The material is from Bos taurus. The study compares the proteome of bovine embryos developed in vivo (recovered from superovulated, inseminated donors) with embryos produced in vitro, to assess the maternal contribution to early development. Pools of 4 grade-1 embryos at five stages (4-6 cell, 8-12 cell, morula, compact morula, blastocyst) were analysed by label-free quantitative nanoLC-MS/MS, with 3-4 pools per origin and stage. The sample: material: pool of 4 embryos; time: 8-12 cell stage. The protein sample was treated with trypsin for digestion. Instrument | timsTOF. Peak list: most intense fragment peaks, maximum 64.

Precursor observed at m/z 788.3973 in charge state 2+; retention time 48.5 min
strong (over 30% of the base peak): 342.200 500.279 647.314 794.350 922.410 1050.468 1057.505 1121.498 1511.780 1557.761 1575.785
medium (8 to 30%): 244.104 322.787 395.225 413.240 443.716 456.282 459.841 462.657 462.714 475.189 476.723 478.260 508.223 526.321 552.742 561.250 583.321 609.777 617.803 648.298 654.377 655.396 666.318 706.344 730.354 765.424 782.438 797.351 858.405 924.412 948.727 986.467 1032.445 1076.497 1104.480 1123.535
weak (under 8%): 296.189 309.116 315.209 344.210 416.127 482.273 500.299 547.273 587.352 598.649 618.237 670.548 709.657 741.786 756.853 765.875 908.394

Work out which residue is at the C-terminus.
Arginine, written R.

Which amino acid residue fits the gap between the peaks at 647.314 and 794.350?
Measured gap 147.036 versus residue mass 147.035: a match to methionine (M) with oxidation.

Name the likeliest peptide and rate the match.
LDLIAQQM[Oxidation]M[Oxidation]PEVR
Est. probability: 99%
Close rivals: none found

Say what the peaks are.
1121.498 y9 | 342.200 b3 | 647.314 y5 | 1050.468 y8 | 1575.785 precursor | 500.279 y4 | 922.410 y7 | 1057.505 y9-64 | 794.350 y6 | 617.803 y10(2+) | 858.405 y7-64 | 1076.497 b9 | 526.321 b5 | 1032.445 y8-18 | 654.377 b6 | 986.467 y8-64 | 561.250 y9(2+) | 782.438 b7 | 413.240 int. DLIA | 730.354 y6-64 | 1104.480 y9-17 | 552.742 y9-17(2+) | 583.321 y5-64 | 482.273 y4-18

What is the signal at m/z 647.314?
The peak at m/z 647.314 is assigned to y5, which represents the last 5 residues (MPEVR), charge 1+.

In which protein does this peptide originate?
V-type proton ATPase subunit E 1 (ATP6V1E1, P11019), residues 200 to 212.